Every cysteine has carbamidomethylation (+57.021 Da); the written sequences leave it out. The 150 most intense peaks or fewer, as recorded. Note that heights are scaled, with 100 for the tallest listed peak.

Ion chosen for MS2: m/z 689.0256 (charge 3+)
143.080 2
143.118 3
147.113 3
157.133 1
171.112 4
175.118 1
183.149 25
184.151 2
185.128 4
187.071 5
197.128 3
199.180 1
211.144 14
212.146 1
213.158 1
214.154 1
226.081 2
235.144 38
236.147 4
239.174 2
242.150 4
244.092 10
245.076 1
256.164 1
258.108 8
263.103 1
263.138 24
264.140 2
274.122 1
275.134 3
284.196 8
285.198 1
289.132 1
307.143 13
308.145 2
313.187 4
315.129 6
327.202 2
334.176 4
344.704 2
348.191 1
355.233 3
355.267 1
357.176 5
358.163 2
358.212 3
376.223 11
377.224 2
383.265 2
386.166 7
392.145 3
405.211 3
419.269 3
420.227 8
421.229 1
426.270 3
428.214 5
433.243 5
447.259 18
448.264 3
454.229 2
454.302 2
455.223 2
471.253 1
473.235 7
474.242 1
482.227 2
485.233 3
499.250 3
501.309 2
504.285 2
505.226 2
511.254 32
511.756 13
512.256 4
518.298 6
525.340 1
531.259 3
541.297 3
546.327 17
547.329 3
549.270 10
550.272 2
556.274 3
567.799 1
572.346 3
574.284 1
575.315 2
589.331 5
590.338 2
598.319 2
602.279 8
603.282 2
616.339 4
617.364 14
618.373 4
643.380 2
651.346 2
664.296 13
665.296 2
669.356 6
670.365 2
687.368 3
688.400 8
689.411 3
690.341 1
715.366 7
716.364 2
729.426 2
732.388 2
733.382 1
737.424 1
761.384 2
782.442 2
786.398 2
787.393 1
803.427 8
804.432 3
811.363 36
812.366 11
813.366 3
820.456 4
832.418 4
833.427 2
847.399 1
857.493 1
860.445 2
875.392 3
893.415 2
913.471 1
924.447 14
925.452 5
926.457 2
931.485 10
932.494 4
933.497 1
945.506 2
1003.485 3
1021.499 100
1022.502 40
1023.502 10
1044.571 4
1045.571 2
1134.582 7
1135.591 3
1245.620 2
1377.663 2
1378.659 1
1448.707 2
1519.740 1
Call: YVLAVAADQLPLFDELCK (almost certain)
Modifications: only the fixed ones
Chemical formula: C95H149N21O28S
Monoisotopic mass: 2064.0602 Da
Cleavages seen: 16 of 17
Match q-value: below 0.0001
Assigned peaks: 143.080: int(AA), 143.118: int(AV-CO), 147.113: y1, 157.133: int(LA-CO), 171.112: int(AV), 183.149: int(LP-CO), 184.151: int(LP-CO) isotope, 185.128: int(LA), 187.071: int(AD), 211.144: int(LP), 212.146: int(LP) isotope, 213.158: int(VL), 214.154: int(QL-CO), 235.144: a2, 236.147: a2 isotope, 242.150: int(QL), 244.092: int(DQ), 245.076: int(DE), 258.108: int(AAD), 263.103: int(FD), 263.138: b2, 264.140: b2 isotope, 274.122: int(LC), 284.196: int(VLA), 285.198: int(VLA) isotope, 289.132: y2-H2O, 307.143: y2, 308.145: y2 isotope, 313.187: int(AVAA), 315.129: int(ADQ), 355.233: int(LAVA), 357.176: int(DQL), 358.163: int(DEL), 358.212: b3-H2O, 376.223: b3, 377.224: b3 isotope, 383.265: int(VLAV), 386.166: int(AADQ), 392.145: int(FDE), 420.227: y3, 421.229: y3 isotope, 428.214: int(ADQL), 447.259: b4, 448.264: b4 isotope, 454.229: int(DQLP), 473.235: int(PLFD), 474.242: int(PLFD) isotope, 505.226: int(LFDE), 511.254: y8++, 511.756: y8++ isotope, 512.256: y8++ 2nd isotope, 531.259: y4-H2O, 546.327: b5, 547.329: b5 isotope, 549.270: y4, 550.272: y4 isotope, 567.799: y9++, 602.279: int(PLFDE), 603.282: int(PLFDE) isotope, 617.364: b6, 618.373: b6 isotope, 664.296: y5, 665.296: y5 isotope, 715.366: int(PLFDEL), 716.364: int(PLFDEL) isotope, 803.427: b8, 804.432: b8 isotope, 811.363: y6, 812.366: y6 isotope, 813.366: y6 2nd isotope, 913.471: b9-H2O, 924.447: y7, 925.452: y7 isotope, 926.457: y7 2nd isotope, 931.485: b9, 932.494: b9 isotope, 933.497: b9 2nd isotope, 1003.485: y8-H2O, 1021.499: y8, 1022.502: y8 isotope, 1023.502: y8 2nd isotope, 1044.571: b10, 1045.571: b10 isotope, 1134.582: y9, 1135.591: y9 isotope, 1245.620: y10-NH3, 1377.663: y11, 1378.659: y11 isotope, 1448.707: y12, 1519.740: y13

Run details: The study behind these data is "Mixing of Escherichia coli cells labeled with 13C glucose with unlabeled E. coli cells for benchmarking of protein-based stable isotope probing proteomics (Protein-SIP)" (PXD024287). Organism(s): Escherichia coli. Conditions of this sample: strain: K-12; material: cell pellet; medium: M9 minimal medium with glucose. Protease used: trypsin. Instrument = Q Exactive Plus; fragmentation = HCD.